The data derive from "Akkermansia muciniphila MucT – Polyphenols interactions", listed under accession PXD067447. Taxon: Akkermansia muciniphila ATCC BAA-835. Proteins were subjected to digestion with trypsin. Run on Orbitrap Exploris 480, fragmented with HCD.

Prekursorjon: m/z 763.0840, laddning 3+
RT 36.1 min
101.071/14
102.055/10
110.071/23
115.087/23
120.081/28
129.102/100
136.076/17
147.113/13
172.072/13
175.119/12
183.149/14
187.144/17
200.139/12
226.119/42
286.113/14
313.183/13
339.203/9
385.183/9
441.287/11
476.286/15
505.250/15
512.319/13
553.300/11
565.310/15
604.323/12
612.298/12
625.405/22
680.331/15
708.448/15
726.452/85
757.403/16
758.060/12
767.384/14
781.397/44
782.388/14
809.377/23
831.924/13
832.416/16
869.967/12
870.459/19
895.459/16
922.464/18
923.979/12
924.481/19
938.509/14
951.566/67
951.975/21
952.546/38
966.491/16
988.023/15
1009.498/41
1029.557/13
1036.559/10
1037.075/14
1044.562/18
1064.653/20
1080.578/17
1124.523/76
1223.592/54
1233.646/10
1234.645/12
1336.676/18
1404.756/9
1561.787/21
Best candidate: KALGAALTPQIVDSLEDRFDK
Confidence in the match: 99%
PTMs: none | Molecular formula: C101H167N27O33 | Cleavages seen: 15 of 20 | Protein match: Glutamine amidotransferase class-II (Amuc_0458, B2UNI4) | Organism: Akkermansia muciniphila
Fragment ions: Imm-Q (101.07), Imm-E (102.06), Imm-F (120.08), y1-H2O (129.10), y1 (147.11), b2 (200.14), internal PQ (226.12), internal PQI (339.20), b5 (441.29), b10++ (476.29), y8++ (505.25), b6 (512.32), internal PQIVD (553.30), y4 (565.31), y10++ (612.30), b7 (625.41), y5 (680.33), b8-H2O (708.45), b8 (726.45), prec-NH3+++ (757.40), y13++ (781.40), y6 (809.38), y14++ (831.92), y7 (922.46), y16++ (923.98), y16++ 13C (924.48), b10 (951.57), y18++ (988.02), y8 (1009.50), y19++ (1044.56), b11 (1064.65), y9 (1124.52), y10 (1223.59), y11 (1336.68), y13 (1561.79)
Apparently also in the isolation window: NGNVYPTHGLGPIAQYMNLAR, charge 3, m/z 762.72; its peaks: b2 (172.07), y1 (175.12), b3 (286.11), b4 (385.18), y5 (604.32), y6 (767.38), y11 (1233.65)